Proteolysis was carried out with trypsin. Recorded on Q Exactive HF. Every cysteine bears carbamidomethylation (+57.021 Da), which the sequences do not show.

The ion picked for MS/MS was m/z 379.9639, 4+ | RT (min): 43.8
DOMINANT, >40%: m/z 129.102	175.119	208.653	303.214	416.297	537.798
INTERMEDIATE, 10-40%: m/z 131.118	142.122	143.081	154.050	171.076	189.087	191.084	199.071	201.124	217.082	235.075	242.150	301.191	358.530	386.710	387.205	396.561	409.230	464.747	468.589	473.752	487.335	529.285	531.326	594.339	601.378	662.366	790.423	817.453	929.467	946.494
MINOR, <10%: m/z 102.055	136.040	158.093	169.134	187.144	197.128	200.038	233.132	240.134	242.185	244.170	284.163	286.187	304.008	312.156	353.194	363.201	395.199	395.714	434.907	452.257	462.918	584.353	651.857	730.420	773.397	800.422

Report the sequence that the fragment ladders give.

The precursor at m/z 379.9639 with charge 4+ has a neutral mass of 1515.826 Da.

Take water plus a proton (19.018) as the start and read the y series from the C-terminus:
y1 175.119: +156.101 = R
y2 303.214: +128.095 = K
y3 416.297: +113.083 = L/I
y4 487.335: +71.038 = A
y5 601.378: +114.043 = N
y6 730.420: +129.042 = E
y7 817.453: +87.033 = S
y8 946.494: +129.041 = E
Gap between the last y ion and the whole peptide (MH+): 570.34 = residues not identified by this step

That gives [570.34 Da]ESENALKR; these steps do not settle the rest. Any L could be I.

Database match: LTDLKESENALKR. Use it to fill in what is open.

570.34: LTDLK, 570.338 by calculation
Whole peptide: calculated 1515.826 Da, measured 1515.826.

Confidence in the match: 99%
Labelled peaks:
102.055	imm(E)
158.093	y(1)-NH3
175.119	y(1)
187.144	a(2)
189.087	TD-CO internal
197.128	b(2)-H2O
199.071	TD-H2O internal
208.653	y(3)^2+
217.082	TD internal
242.185	LK internal
244.170	y(4)^2+
286.187	y(2)-NH3
301.191	y(5)^2+
303.214	y(2)
312.156	b(3)-H2O
396.561	y(10)^3+
409.230	y(7)^2+
416.297	y(3)
434.907	y(11)^3+
464.747	y(8)-H2O^2+
468.589	y(12)^3+
473.752	y(8)^2+
487.335	y(4)
529.285	y(9)-NH3^2+
537.798	y(9)^2+
584.353	y(5)-NH3
594.339	y(10)^2+
601.378	y(5)
651.857	y(11)^2+
730.420	y(6)
800.422	y(7)-NH3
817.453	y(7)
929.467	y(8)-NH3
946.494	y(8)